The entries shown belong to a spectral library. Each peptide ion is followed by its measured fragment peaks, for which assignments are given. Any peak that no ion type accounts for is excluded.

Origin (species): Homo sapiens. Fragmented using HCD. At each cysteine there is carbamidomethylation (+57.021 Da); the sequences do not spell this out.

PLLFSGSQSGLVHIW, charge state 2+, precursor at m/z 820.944
110.072 215 imm H
120.081 81 imm F
183.149 860 a2
205.098 54 y1
211.144 999 b2
223.155 167 int. HI-CO
227.175 27 int. LL
233.165 78 int. LF-CO
237.135 68 int. VH
251.150 234 int. HI
261.160 38 int. LF
318.181 90 y2
324.228 418 b3
350.219 93 int. LVH
407.240 29 int. GLVH
443.303 104 a4
455.240 250 y3
471.298 75 b4
554.310 62 y4
558.331 30 b5
662.356 64 b13++
724.414 38 y6
811.448 56 y7
922.478 32 y8-NH3
974.492 30 b10
1026.538 42 y9
1069.565 28 b11-H2O
1083.560 92 y10
1087.579 59 b11
1152.587 28 y11-H2O
1168.634 30 b12-H2O
1170.592 172 y11
1186.647 66 b12
1317.662 146 y12
1430.744 70 y13
Match confidence: 0.99

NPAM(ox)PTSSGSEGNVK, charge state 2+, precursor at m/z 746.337
129.102 26 y1-H2O
147.112 52 y1
169.096 66 int. PA
184.107 20 a2
195.076 189 b2-NH3
212.102 371 b2
219.077 18 int. AM(ox)
245.095 19 int. M(ox)P
265.128 266 b3-H2O
266.111 199 b3-NH3
283.139 290 b3
316.131 175 int. PAM(ox)
366.176 94 b4-CH4SO
412.161 58 b4-H2O
413.146 237 b4-NH3
417.242 141 y4
430.173 169 b4
531.754 64 y11++
546.284 55 y5
573.270 17 y12-CH4SO++
605.269 22 y12++
689.320 17 y14++
689.820 23 y14++ 13C
690.336 116 y7
714.338 80 precursor-CH4SO++
777.370 101 y8
864.400 133 y9
947.446 19 y10-H2O
965.446 76 y10
1044.494 113 y11-H2O
1045.473 98 y11-NH3
1062.501 999 y11
1145.541 155 y12-CH4SO
1209.537 107 y12
1216.573 56 y13-CH4SO
Match confidence: 0.99

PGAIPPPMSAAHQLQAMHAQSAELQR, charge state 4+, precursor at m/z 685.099
101.072 24 imm Q
104.053 19 imm M
110.072 121 imm H
127.087 19 a2
129.066 20 int. GA
155.082 241 b2
167.118 21 int. PP-CO
175.119 60 y1
195.113 61 int. PP
198.124 48 a3
226.119 999 b3
242.150 14 int. QL
311.208 656 a4
339.204 313 b4
408.260 25 a5
416.260 30 y3
436.256 30 b5
703.374 59 y6
735.697 18 y20+++
768.048 97 y21+++
800.398 189 y22+++
805.905 19 y14++
831.436 86 y7
902.471 130 y8
1039.533 105 y9
1103.031 116 y20++
1170.571 20 y10
1241.607 21 y11
Match confidence: 0.99

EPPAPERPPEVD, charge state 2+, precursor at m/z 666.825
134.044 19 y1
141.102 152 int. PA-CO
169.097 172 int. PA
199.108 165 a2
209.092 276 b2-H2O
227.102 91 b2
233.113 66 y2
266.149 11 int. PPA
306.144 488 b3-H2O
324.154 25 b3
377.181 59 b4-H2O
383.202 31 int. PER
395.191 29 b4
423.221 12 int. PPEV
437.725 34 b8++
459.205 10 y4
460.726 23 y8-H2O++
469.732 330 y8++
551.294 20 int. PAPER
553.778 114 y10++
556.261 129 y5
602.304 137 y11++
706.350 98 int. PERPPE
712.361 81 y6
759.377 88 b7-H2O
841.398 34 y7
874.436 28 b8
920.453 25 y8-H2O
921.435 21 y8-NH3
938.456 999 y8
1009.492 104 y9
1082.526 157 b10-H2O
1106.547 461 y10
Match confidence: 0.99